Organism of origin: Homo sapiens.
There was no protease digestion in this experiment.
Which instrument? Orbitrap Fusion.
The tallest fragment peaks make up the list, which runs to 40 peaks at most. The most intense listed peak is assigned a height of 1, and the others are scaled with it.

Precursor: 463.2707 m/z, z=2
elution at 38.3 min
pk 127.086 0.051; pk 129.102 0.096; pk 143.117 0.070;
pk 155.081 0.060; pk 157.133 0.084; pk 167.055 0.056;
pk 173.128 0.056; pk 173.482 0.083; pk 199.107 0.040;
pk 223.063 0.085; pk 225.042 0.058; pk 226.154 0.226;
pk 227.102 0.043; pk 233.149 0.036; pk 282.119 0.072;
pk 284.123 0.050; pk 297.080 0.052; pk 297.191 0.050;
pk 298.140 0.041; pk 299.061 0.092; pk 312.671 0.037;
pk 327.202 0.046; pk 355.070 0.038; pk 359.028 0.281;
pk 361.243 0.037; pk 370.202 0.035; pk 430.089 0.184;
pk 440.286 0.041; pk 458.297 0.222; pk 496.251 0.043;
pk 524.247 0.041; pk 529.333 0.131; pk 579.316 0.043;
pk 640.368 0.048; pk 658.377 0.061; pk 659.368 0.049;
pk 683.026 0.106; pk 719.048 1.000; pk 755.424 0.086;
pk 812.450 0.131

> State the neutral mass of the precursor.
Taking the proton mass 1.00728 off the m/z and then multiplying by 2 gives 924.527 Da.

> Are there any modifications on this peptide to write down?
None to report.

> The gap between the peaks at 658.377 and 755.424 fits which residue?
Subtraction gives 97.047, which matches the residue mass of proline (P) (97.053).

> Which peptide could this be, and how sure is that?
  IGPEAPKTL [very strong]

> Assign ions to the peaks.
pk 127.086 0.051 n/a; pk 129.102 0.096 n/a; pk 143.117 0.070 a2;
pk 155.081 0.060 n/a; pk 157.133 0.084 n/a; pk 167.055 0.056 n/a;
pk 173.128 0.056 n/a; pk 173.482 0.083 n/a; pk 199.107 0.040 n/a;
pk 223.063 0.085 n/a; pk 225.042 0.058 n/a; pk 226.154 0.226 n/a;
pk 227.102 0.043 n/a; pk 233.149 0.036 y2; pk 282.119 0.072 n/a;
pk 284.123 0.050 int(GPE); pk 297.080 0.052 n/a; pk 297.191 0.050 int(APK);
pk 298.140 0.041 int(PEA); pk 299.061 0.092 n/a; pk 312.671 0.037 n/a;
pk 327.202 0.046 int(PKT); pk 355.070 0.038 n/a; pk 359.028 0.281 n/a;
pk 361.243 0.037 y3; pk 370.202 0.035 n/a; pk 430.089 0.184 n/a;
pk 440.286 0.041 y4-H2O; pk 458.297 0.222 y4; pk 496.251 0.043 n/a;
pk 524.247 0.041 n/a; pk 529.333 0.131 y5; pk 579.316 0.043 n/a;
pk 640.368 0.048 y6-H2O; pk 658.377 0.061 y6; pk 659.368 0.049 n/a;
pk 683.026 0.106 n/a; pk 719.048 1.000 n/a; pk 755.424 0.086 y7;
pk 812.450 0.131 y8

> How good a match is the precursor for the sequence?
The computed m/z is 463.2713; the error is therefore -1.3 ppm.